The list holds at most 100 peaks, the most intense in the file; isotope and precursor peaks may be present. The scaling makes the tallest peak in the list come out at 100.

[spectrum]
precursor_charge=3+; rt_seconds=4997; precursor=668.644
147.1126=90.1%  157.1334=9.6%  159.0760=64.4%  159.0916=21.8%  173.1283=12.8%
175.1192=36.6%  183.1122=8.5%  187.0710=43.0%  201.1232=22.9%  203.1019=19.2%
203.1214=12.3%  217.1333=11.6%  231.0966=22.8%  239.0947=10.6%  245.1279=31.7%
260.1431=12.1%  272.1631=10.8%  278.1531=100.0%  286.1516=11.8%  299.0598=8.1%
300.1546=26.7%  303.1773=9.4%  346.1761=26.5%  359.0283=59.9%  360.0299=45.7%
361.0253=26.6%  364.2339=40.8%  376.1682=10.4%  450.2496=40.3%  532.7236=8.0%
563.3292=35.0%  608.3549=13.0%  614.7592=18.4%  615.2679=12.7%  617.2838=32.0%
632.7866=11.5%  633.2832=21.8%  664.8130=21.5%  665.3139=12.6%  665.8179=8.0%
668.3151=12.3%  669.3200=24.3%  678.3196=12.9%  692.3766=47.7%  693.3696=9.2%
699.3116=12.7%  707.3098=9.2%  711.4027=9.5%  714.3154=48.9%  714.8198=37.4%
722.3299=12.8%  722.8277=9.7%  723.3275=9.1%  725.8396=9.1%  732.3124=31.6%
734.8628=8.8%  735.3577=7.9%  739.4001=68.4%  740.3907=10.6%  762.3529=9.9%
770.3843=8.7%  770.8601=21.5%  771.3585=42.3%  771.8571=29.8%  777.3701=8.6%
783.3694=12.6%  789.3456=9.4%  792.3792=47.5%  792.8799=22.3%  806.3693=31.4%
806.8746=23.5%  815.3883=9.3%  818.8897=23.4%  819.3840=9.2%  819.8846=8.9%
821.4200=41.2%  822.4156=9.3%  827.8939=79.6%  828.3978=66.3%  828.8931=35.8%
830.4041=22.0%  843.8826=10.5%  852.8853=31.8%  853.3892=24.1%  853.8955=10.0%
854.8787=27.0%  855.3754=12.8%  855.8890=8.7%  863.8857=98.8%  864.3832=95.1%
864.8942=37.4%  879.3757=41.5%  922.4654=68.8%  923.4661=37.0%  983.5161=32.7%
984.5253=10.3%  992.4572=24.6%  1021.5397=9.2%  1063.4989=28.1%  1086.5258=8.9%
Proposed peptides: {"DAIYSILPSVC(cam)VSPADMK + a calcium ion in place of two protons (+37.947 Da) (site open)": "35%"}
Neutral mass: 2002.910 Da
Ions assigned: 147.11: y1, 278.15: y2, 614.76: y11++, 771.36: y14++, 852.89: y15++, 187.07: b2, 300.15: b3, 260.14: y2-H2O, 762.35: y14-H2O++, 843.88: y15-H2O++, 159.08: a2, 272.16: a3, 771.86: y14++ M+1, 853.39: y15++ M+1, 853.90: y15++ M+2

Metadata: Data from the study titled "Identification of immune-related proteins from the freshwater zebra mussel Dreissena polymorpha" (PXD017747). Sample: Dreissena polymorpha. Cleaved with trypsin. Source instrument: Q Exactive HF.